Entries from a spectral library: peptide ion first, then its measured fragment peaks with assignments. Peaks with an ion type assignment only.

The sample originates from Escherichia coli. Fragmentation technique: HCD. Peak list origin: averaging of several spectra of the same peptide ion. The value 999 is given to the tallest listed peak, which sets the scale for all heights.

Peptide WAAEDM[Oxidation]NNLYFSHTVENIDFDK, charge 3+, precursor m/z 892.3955
[230.129, 999] "a2+"; [258.124, 964] "b2+"; [262.140, 314] "y2+"; [329.160, 169] "b3+"; [409.208, 626] "y3+"; [524.235, 452] "y4+"
[751.361, 271] "y6+"; [880.403, 245] "y7+"; [978.461, 110] "y16++"; [979.469, 252] "y8+"; [1080.519, 235] "y9+"; [1217.582, 118] "y10+"
[1304.607, 397] "y11+"; [1451.674, 409] "y12+"; [1614.738, 387] "y13+"
Confidence: 99%

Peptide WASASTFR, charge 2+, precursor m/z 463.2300
[74.061, 89] "immonium T"; [120.081, 148] "immonium F"; [159.092, 999] "immonium W"; [175.121, 181] "y1+"; [230.129, 434] "a2+"; [258.124, 196] "b2+"
[305.160, 62] "y2-NH3+"; [322.187, 54] "y2+"; [345.155, 42] "b3+"; [423.237, 67] "y3+"; [454.717, 74] "precursor-NH3++"; [510.267, 196] "y4+"
[581.305, 262] "y5+"; [668.336, 908] "y6+"; [721.362, 69] "y7-H2O+"; [722.376, 49] "y7-H2O+ isotope"; [739.373, 598] "y7+"
Confidence: 99%